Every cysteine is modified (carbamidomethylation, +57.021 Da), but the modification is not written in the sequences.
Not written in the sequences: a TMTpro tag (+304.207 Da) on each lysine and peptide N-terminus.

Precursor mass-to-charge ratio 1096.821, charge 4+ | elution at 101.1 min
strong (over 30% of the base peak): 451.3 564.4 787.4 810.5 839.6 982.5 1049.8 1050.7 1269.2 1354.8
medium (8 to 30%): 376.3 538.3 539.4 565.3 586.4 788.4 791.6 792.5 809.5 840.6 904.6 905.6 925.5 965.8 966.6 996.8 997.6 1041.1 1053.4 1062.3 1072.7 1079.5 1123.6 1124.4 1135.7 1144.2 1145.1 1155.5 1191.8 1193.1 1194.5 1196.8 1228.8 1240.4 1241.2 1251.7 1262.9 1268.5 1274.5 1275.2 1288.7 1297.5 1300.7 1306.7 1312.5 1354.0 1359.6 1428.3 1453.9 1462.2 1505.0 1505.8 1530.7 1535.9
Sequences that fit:
- APISNPGMSEAGNFGGNSFM[Oxidation]PAN[Deamidated]GLTVAQNQVLNLIK: possible
- APISNPGMSEAGNFGGNSFM[Oxidation]PANGLTVAQN[Deamidated]QVLNLIK: unlikely
- APISNPGMSEAGNFGGNSFM[Oxidation]PANGLTVAQNQVLN[Deamidated]LIK: unlikely
- APISNPGMSEAGNFGGNSFM[Oxidation]PANGLTVAQ[Deamidated]NQVLNLIK: unlikely
Localization is not certain.
Measured neutral mass: 4383.255 Da
Interpreted peaks, taking the likeliest candidate: 451.3 [y(1)], 564.4 [y(2)], 791.6 [y(4)], 904.6 [y(5)], 1049.8 [y(17)^2+], 1123.6 [y(18)^2+], 1196.8 [y(19)^2+], 1240.4 [y(20)^2+], 1297.5 [y(21)^2+], 1428.3 [y(24)^2+], 376.3 [b(1)], 586.4 [b(3)], 787.4 [b(5)], 1072.7 [b(8)], 1288.7 [b(10)], 1359.6 [b(11)], 1530.7 [b(13)], 839.6 [b(14)^2+], 1144.2 [b(20)^2+], 1228.8 [y(8)-17], 565.3 [y(2) isotope], 788.4 [b(5) isotope], 792.5 [y(4) isotope], 905.6 [y(5) isotope]

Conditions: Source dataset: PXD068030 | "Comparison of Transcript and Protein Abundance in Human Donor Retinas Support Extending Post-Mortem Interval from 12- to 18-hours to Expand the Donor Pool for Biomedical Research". Sample source (organism): Homo sapiens. The sample: material: retina (macular punch inferior to fovea); mixed in multiplex: post-mortem interval 12 h and 18 h, 7 donors; fraction: high pH fraction 31% acetonitrile. The digesting enzyme was trypsin. The mass spectrometer used was Orbitrap Eclipse, with CID as the fragmentation method. Fragments were measured at unit resolution, so match them within 0.5 m/z.